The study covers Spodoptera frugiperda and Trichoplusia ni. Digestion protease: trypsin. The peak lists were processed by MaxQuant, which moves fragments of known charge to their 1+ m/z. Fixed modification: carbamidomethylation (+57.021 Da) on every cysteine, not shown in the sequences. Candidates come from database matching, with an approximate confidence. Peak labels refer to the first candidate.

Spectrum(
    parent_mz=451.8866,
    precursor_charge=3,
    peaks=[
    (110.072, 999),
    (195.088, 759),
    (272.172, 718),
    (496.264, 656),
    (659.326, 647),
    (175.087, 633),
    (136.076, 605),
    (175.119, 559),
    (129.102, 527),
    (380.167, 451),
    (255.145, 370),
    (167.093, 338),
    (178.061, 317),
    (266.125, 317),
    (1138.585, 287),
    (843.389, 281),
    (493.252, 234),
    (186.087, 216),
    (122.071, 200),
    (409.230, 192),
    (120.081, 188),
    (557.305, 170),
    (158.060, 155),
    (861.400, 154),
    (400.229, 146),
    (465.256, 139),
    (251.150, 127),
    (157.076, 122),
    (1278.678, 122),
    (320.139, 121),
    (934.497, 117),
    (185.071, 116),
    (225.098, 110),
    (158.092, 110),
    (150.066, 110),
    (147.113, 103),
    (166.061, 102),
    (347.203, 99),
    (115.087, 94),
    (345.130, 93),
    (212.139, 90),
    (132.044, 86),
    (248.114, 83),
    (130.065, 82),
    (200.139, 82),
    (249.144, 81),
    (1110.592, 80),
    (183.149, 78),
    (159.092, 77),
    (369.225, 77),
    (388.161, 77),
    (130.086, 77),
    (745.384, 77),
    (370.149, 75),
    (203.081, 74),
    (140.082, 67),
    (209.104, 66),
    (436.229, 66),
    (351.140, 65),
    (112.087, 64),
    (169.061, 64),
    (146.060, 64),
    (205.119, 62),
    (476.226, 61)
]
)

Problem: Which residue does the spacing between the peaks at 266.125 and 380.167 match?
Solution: It works out to 114.042, which fits asparagine (N) (residue mass 114.043).

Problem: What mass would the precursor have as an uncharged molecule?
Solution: Subtract 1.00728 from the m/z and multiply the result by 3: 1352.638 Da.

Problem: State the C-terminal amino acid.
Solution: It is arginine (R).

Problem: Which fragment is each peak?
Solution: 110.072 [immonium H], 112.087 [immonium R-NH3], 136.076 [immonium Y], 158.092 [y1-NH3], 159.092 [immonium W], 167.093 [a2], 175.119 [y1], 186.087 [AN internal], 195.088 [b2], 205.119 [y3²⁺], 209.104 [HA internal], 225.098 [SH internal], 248.114 [b3-H2O], 255.145 [y2-NH3], 266.125 [b3], 272.172 [y2], 370.149 [YSH-H2O internal], 380.167 [b4], 388.161 [YSH internal], 409.230 [y3], 436.229 [HANI internal], 465.256 [a5], 476.226 [b5-NH3], 493.252 [b5], 496.264 [y4], 659.326 [y5], 843.389 [y6-H2O], 861.400 [y6]

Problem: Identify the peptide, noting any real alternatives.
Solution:
1. GHANIW(ox)YSHPR (confidence 0.90)

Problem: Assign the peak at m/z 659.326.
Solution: You are looking at y5 at m/z 659.326, which corresponds to the last 5 residues (YSHPR), charge 1+.

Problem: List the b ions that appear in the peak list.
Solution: b2, b3, b4 and b5.